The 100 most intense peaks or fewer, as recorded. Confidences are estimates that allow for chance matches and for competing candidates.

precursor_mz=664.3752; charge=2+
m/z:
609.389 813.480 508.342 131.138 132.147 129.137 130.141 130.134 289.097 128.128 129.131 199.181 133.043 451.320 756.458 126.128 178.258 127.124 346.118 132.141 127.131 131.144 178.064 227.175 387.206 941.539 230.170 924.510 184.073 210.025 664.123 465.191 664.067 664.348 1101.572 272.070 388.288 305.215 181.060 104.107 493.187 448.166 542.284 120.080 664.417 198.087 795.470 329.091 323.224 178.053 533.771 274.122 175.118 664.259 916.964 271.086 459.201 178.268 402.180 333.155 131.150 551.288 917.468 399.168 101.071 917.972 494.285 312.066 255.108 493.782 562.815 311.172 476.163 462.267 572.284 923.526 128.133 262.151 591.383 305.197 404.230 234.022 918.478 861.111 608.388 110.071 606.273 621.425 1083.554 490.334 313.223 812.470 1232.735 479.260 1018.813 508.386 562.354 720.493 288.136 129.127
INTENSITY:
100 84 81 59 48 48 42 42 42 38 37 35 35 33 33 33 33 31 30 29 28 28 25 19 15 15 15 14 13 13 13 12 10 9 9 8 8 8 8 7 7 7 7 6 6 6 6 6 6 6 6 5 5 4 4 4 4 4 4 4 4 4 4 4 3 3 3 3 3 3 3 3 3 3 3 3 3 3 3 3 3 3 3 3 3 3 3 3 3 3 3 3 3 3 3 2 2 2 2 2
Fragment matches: 609.389 [y3]; 813.480 [y5]; 508.342 [y2]; 131.138 [reporter ion]; 132.147 [reporter ion]; 129.137 [reporter ion]; 130.141 [reporter ion]; 130.134 [reporter ion]; 289.097 [internal C(+57.02)Q]; 128.128 [reporter ion]; 129.131 [reporter ion]; 199.181 [a2]; 133.043 [immonium C(cam)]; 451.320 [y1]; 756.458 [y4]; 126.128 [reporter ion]; 127.124 [reporter ion]; 346.118 [internal C(+57.02)QG]; 132.141 [reporter ion]; 127.131 [reporter ion]; 131.144 [reporter ion]; 227.175 [b2]; 387.206 [b3]; 941.539 [y6]; 924.510 [y6-NH3]; 1101.572 [y7]; 305.215 [tag ion]; 493.187 [internal C(+57.02)QGF]; 542.284 [y7-H2O^2]; 120.080 [immonium F]; 795.470 [y5-H2O]; 274.122 [internal IC(+57.02)]; 459.201 [internal IC(+57.02)QG]; 402.180 [internal IC(+57.02)Q]; 333.155 [internal QGF]; 131.150 [reporter ion]; 551.288 [y7^2]; 101.071 [immonium Q]; 462.267 [y6-H2O^2]; 572.284 [b5]; 923.526 [y6-H2O]; 128.133 [reporter ion]; 591.383 [y3-H2O]; 1083.554 [y7-H2O]; 490.334 [y2-H2O]; 129.127 [reporter ion]
Candidate: IIC(+57.02)QGFTGK(+304.21)
Conf.: 99%
Other candidates: nothing close
Elemental formula: C53[13C]7H99N13[15N]2O16S
Cleavages seen: 7 of 8
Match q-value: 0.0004
Protein match: Succinate--CoA ligase [ADP/GDP-forming] subunit alpha, mitochondrial (Suclg1, Q9WUM5)
Organism: Mus musculus
Precursor neutral mass: 1326.736 Da

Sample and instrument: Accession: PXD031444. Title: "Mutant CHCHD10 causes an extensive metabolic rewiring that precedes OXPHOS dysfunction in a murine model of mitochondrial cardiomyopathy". Sample source (organism): Mus musculus. Sample conditions: material: heart. Proteins were subjected to digestion with trypsin. Instrument: Orbitrap Fusion Lumos (fragmentation by HCD).